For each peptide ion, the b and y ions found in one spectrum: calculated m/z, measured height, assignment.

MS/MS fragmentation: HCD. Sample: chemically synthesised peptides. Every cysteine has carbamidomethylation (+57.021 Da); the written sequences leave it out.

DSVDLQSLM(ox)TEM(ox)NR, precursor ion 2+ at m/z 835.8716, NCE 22
(1013.439 | 100) (y(8))
(1141.498 | 59) (y(9))
(813.323 | 51) (y(6))
(417.162 | 36) (b(4))
(530.246 | 36) (b(5))
(666.288 | 34) (y(5))
(926.407 | 28) (y(7))
(658.304 | 26) (b(6))
(685.308 | 19) (y(11)^2+)
(436.197 | 17) (y(3))
(627.794 | 16) (y(10)^2+)
(565.240 | 16) (y(4))
(1369.609 | 15) (y(11))
(745.336 | 13) (b(7))
(734.842 | 12) (y(12)^2+)
(1254.582 | 11) (y(10))
(289.162 | 11) (y(2))
(1005.456 | 10) (b(9))
(858.420 | 9) (b(8))
(302.135 | 8) (b(3))
(571.252 | 8) (y(9)^2+)
(203.066 | 7) (b(2))
(175.119 | 6) (y(1))
(1235.546 | 4) (b(11))
(1106.503 | 4) (b(10))
(1382.581 | 3) (b(12))
(1496.624 | 2) (b(13))
(778.358 | 1) (y(13)^2+)

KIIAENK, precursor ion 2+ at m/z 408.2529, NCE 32
(574.320 | 100) (y(5))
(147.113 | 56) (y(1))
(261.156 | 49) (y(2))
(687.404 | 47) (y(6))
(461.235 | 42) (y(4))

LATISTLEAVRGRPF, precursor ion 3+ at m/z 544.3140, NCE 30
(616.841 | 100) (y(11)^2+)
(723.907 | 91) (y(13)^2+)
(166.086 | 35) (y(1))
(759.425 | 32) (y(14)^2+)
(573.325 | 27) (y(10)^2+)
(673.383 | 24) (y(12)^2+)
(185.128 | 22) (b(2))
(286.176 | 12) (b(3))
(263.139 | 11) (y(2))
(522.801 | 10) (y(9)^2+)

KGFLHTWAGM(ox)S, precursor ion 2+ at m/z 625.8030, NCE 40
(583.335 | 100) (b(5))
(253.085 | 79) (y(2))
(684.383 | 67) (b(6))
(446.276 | 45) (b(4))
(998.521 | 40) (b(9))
(310.107 | 39) (y(3))
(333.192 | 33) (b(3))
(870.462 | 29) (b(7))
(435.735 | 23) (b(7)^2+)
(292.171 | 23) (b(5)^2+)
(499.764 | 22) (b(9)^2+)
(106.050 | 21) (y(1))
(186.124 | 19) (b(2))
(471.253 | 18) (b(8)^2+)
(941.499 | 17) (b(8))
(381.144 | 16) (y(4))
(342.695 | 14) (b(6)^2+)
(805.330 | 9) (y(7))

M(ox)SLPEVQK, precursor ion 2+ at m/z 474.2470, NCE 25
(600.335 | 100) (y(5))
(235.075 | 30) (b(2))
(348.159 | 26) (b(3))
(713.419 | 20) (y(6))
(300.671 | 17) (y(5)^2+)
(800.451 | 13) (y(7))
(147.113 | 7) (y(1))
(374.240 | 5) (y(3))
(275.171 | 5) (y(2))
(503.282 | 4) (y(4))
(357.213 | 2) (y(6)^2+)
(574.254 | 2) (b(5))
(673.323 | 1) (b(6))

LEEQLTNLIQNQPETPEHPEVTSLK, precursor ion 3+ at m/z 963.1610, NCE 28
(732.372 | 100) (y(13)^2+)
(973.995 | 71) (y(17)^2+)
(243.134 | 68) (b(2))
(1463.738 | 61) (y(13))
(1136.595 | 54) (y(10))
(1138.082 | 51) (y(20)^2+)
(917.453 | 51) (y(16)^2+)
(773.440 | 49) (y(7))
(1087.558 | 45) (y(19)^2+)
(500.235 | 39) (b(4))
(568.801 | 35) (y(10)^2+)
(941.494 | 34) (b(8))
(372.177 | 34) (b(3))
(853.423 | 34) (y(15)^2+)
(613.319 | 29) (b(5))
(1323.174 | 28) (y(23)^2+)
(1194.624 | 27) (y(21)^2+)
(619.325 | 23) (y(11)^2+)
(147.113 | 20) (y(1))
(714.367 | 18) (b(6))
(448.277 | 11) (y(4))

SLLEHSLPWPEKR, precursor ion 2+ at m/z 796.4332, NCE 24
(812.441 | 100) (y(6))
(575.312 | 71) (y(9)^2+)
(780.425 | 55) (b(7))
(303.214 | 52) (y(2))
(175.119 | 41) (y(1))
(639.833 | 38) (y(10)^2+)
(1012.557 | 33) (y(8))
(709.377 | 31) (b(12)^2+)
(529.309 | 28) (y(4))
(201.123 | 28) (b(2))
(580.309 | 27) (b(5))
(696.375 | 25) (y(11)^2+)

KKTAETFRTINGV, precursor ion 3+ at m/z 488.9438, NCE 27
(674.373 | 100) (b(12)^2+)
(645.862 | 81) (b(11)^2+)
(588.840 | 47) (b(10)^2+)
(175.108 | 39) (y(2))
(129.102 | 35) (b(2)^2+)
(118.086 | 24) (y(1))
(532.298 | 9) (b(9)^2+)
(481.775 | 8) (b(8)^2+)
(558.325 | 8) (b(5))
(659.372 | 7) (b(6))
(659.383 | 7) (y(6))
(257.197 | 7) (b(2))
(289.151 | 6) (y(3))
(806.441 | 4) (b(7))
(806.452 | 4) (y(7))
(330.190 | 4) (b(6)^2+)
(330.195 | 4) (y(6)^2+)
(907.500 | 3) (y(8))
(279.666 | 2) (b(5)^2+)
(403.724 | 2) (b(7)^2+)
(403.730 | 2) (y(7)^2+)
(429.282 | 2) (b(4))
(454.253 | 2) (y(8)^2+)
(358.245 | 1) (b(3))
(668.865 | 1) (y(12)^2+)

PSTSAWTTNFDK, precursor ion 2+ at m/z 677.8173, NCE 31
(911.426 | 100) (y(7))
(725.346 | 85) (y(6))
(1069.495 | 76) (y(9))
(1257.575 | 71) (y(11))
(982.463 | 70) (y(8))
(1170.543 | 66) (y(10))
(185.092 | 66) (b(2))
(147.113 | 58) (y(1))
(624.299 | 50) (y(5))
(444.209 | 35) (b(5))
(523.251 | 31) (y(4))
(286.140 | 27) (b(3))
(262.140 | 23) (y(2))
(373.172 | 20) (b(4))
(409.208 | 13) (y(3))
(491.735 | 11) (y(8)^2+)

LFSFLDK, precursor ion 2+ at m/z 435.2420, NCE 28
(609.324 | 100) (y(5))
(756.393 | 52) (y(6))
(261.160 | 17) (b(2))
(262.140 | 14) (y(2))
(375.224 | 11) (y(3))
(522.292 | 9) (y(4))
(147.113 | 7) (y(1))
(348.192 | 4) (b(3))
(378.700 | 2) (y(6)^2+)